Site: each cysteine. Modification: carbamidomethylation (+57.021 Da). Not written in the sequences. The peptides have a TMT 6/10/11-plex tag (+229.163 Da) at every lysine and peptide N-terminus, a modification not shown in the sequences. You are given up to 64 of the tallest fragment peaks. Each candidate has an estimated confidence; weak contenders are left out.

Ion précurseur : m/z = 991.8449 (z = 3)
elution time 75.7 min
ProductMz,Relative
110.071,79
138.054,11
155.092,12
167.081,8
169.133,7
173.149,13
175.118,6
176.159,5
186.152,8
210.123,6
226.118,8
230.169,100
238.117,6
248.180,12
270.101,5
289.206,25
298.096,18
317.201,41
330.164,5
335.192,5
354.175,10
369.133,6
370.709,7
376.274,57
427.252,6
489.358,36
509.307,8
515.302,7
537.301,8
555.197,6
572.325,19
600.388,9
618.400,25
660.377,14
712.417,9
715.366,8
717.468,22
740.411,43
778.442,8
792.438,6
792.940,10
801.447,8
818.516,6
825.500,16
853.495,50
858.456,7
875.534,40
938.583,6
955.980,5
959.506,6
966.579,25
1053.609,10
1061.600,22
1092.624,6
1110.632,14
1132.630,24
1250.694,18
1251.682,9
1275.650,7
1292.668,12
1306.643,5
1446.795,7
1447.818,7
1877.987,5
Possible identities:
1. SPTGPALISGAS(ph)PVHCAADGTVELK [confident, 99%]
Molecular formula: C120[13C]8H212N31[15N]2O43PS
Intensity explained: 79%
Bond coverage: 18 of 24
Protein match: Putative Polycomb group protein ASXL2 (ASXL2, Q76L83)
Species: Homo sapiens
Precursor neutral mass: 2972.513 Da
Order taken from the database: P2-T3, P5-A6, A11-V14, A18-D19
Matched peaks: 230.169 intact tag | 110.071 imm. H | 376.274 y1 | 853.495 b7 | 740.411 b6 | 317.201 b1 | 875.534 y6 | 489.358 y2 | 966.579 b8 | 289.206 a1 | 618.400 y3 | 1132.630 y9 | 1061.600 y8 | 717.468 y4 | 572.325 b4 | 298.096 internal HC | 1250.694 b12-H3PO4 | 825.500 a7 | 1110.632 b10 | 1292.668 y10 | 1053.609 b9 | 792.940 b15-H3PO4++ isotope | 600.388 y3-H2O | 712.417 a6 | 715.366 y11++ | 537.301 internal PTGPAL | 226.118 internal GPA | 515.302 b3 | 1275.650 y10-NH3 | 818.516 y5 | 938.583 a8 | 792.438 b15-H3PO4++ | 1092.624 b10-H2O | 369.133 internal HCA | 330.164 internal TVE | 270.101 internal HC-CO

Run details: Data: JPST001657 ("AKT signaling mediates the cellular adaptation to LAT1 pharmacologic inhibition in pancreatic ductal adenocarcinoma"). Organism(s): Homo sapiens. Proteolysis was carried out with trypsin. Spectra were acquired on Q Exactive.